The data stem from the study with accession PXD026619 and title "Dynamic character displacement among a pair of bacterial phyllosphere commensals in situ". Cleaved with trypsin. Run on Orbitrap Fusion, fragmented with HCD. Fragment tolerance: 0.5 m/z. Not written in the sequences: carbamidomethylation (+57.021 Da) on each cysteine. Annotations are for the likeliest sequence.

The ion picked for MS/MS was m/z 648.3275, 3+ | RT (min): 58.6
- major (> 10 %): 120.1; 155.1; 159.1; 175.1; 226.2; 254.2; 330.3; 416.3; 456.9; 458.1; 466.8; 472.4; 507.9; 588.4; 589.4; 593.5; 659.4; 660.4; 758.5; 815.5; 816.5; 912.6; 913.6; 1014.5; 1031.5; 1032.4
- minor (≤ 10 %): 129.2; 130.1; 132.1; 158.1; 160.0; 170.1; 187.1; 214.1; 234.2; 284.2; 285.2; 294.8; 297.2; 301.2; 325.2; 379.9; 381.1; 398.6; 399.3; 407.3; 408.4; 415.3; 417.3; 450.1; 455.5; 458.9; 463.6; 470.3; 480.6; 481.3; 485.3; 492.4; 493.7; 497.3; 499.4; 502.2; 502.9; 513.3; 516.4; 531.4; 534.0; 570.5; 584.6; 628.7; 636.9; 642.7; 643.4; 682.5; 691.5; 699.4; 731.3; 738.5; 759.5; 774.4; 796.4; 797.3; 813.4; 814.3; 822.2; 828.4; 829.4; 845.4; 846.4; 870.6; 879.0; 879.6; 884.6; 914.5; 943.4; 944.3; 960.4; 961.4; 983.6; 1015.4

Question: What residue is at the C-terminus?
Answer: Arginine [R].

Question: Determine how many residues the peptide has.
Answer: The peptide has 17 residues.

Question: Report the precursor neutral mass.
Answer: Neutral mass = 3 × (m/z − 1.00728) = 1941.961 Da.

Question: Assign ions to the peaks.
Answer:
ion	m/z
y1+	175.1
y3+	416.3
y4+	531.4
y5+	588.4
y6+	659.4
y6++	330.3
y7+	758.5
y7++	379.9
y8+	815.5
y9+	912.6
y9++	456.9
y10+	983.6
y10++	492.4
y13++	691.5
y16++	879.0
b2+	301.2
b3+	415.3
b5+	699.4
b6+	813.4
b7+	960.4
b8+	1031.5
b8++	516.4
b10++	593.5
y4-H2O+	513.3
b2-NH3+	284.2
b6-NH3+	796.4
b7-NH3+	943.4
b8-NH3+	1014.5
y3-NH3+ or y8-H2O++	399.3
imm. F	120.1
imm. W	159.1
y3+ iso1	417.3
y5+ iso1	589.4
y6+ iso1	660.4
y7+ iso1	759.5
b6-NH3+ iso1	797.3
b6+ iso1	814.3
y8+ iso1	816.5
y9+ iso1	913.6
b7-NH3+ iso1	944.3
b7+ iso1	961.4
b8-NH3+ iso1	1015.4
b8+ iso1	1032.4

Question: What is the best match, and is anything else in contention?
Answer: {"WNNFHNFAPGVAGDLKR": "99%"}

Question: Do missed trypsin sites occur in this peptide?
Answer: 1, on the C-terminal side of K16.

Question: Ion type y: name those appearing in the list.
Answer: y1, y3, y4, y5, y6, y7, y8, y9, y10, y13 and y16.

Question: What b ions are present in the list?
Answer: b2, b3, b5, b6, b7, b8 and b10.